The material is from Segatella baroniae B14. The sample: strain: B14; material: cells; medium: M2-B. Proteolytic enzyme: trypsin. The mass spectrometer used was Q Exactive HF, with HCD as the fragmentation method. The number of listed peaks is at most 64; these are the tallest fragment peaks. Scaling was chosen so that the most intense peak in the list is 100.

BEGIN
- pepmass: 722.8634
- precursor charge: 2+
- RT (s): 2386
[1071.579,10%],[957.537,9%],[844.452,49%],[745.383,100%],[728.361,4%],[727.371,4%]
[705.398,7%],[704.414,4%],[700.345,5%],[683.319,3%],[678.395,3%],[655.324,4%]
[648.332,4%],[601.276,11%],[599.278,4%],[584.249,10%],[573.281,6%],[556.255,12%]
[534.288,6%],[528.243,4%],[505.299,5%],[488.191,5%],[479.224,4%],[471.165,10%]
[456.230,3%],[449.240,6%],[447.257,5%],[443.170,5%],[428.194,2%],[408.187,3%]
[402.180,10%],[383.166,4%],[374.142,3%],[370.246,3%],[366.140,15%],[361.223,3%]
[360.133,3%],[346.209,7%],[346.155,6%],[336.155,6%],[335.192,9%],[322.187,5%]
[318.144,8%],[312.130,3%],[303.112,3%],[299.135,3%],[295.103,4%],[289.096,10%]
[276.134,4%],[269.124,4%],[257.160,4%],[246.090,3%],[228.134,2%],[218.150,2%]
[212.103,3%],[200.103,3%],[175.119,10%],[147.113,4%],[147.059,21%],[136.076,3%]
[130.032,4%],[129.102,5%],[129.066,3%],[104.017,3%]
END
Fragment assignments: 147.113: y1, 218.150: y2, 346.209: y4, 447.257: y5, 534.288: y6, 648.332: y7, 745.383: y8, 844.452: y9, 957.537: y10, 1071.579: y11, 129.066: b2, 200.103: b3, 488.191: b5, 601.276: b6, 700.345: b7, 129.102: y1-H2O, 727.371: y8-H2O, 728.361: y8-NH3, 471.165: b5-NH3, 584.249: b6-NH3, 683.319: b7-NH3, 573.281: a6, 212.103: internal-PN, 228.134: internal-NI, 246.090: internal-AC(+71.04), 289.096: internal-C(+71.04)N, 299.135: internal-PNS, 303.112: internal-GAC(+71.04), 360.133: internal-AC(+71.04)N, 402.180: internal-C(+71.04)NI, 528.243: internal-PNSTGA
Leading candidate: AGAC(+71.04)NIVPNSTGAAK [75%]
Measured neutral mass: 1443.712 Da